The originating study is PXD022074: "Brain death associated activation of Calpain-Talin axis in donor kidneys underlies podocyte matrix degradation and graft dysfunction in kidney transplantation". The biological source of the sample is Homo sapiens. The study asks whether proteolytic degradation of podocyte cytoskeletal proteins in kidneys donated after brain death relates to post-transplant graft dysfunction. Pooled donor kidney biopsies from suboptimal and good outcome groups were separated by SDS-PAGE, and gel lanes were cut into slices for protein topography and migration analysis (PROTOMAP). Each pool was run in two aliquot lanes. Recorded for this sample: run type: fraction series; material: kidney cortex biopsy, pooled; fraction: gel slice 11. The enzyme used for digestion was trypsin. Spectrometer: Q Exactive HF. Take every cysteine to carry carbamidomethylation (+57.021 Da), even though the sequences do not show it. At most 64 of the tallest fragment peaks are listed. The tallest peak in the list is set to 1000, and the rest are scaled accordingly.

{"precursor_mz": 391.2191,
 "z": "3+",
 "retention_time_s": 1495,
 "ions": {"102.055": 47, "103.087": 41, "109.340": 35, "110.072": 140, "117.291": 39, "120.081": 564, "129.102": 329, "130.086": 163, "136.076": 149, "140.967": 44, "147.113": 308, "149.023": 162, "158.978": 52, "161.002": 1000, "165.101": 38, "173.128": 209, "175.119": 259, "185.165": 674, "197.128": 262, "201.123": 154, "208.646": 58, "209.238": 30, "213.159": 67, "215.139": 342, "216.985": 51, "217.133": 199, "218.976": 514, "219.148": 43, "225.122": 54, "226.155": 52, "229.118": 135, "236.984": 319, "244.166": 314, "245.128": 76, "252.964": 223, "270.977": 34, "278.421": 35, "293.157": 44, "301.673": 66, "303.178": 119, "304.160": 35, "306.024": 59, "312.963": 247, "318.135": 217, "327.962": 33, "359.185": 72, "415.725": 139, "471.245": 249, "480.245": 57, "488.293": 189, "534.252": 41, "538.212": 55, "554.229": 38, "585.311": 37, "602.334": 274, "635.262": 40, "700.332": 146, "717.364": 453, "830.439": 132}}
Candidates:
#1 LVEIDNGKQR (99%)
PTMs: none; Chemical formula: C49H86N16O17; Theoretical neutral mass: 1170.6357 Da; Matched intensity: 30%; Backbone bonds with an ion: 7 of 9; Neutral mass: 1170.635 Da; Order taken from the database: L1-V2, G7-K8
Peak annotations:
102.055	immonium E
175.119	y(1)
185.165	a(2)
213.159	b(2)
293.157	y(5)-NH3^2
301.673	y(5)^2
303.178	y(2)
359.185	y(6)^2
415.725	y(7)^2
471.245	y(8)-H2O^2
480.245	y(8)^2
488.293	y(4)
585.311	y(5)-NH3
602.334	y(5)
700.332	y(6)-NH3
717.364	y(6)
830.439	y(7)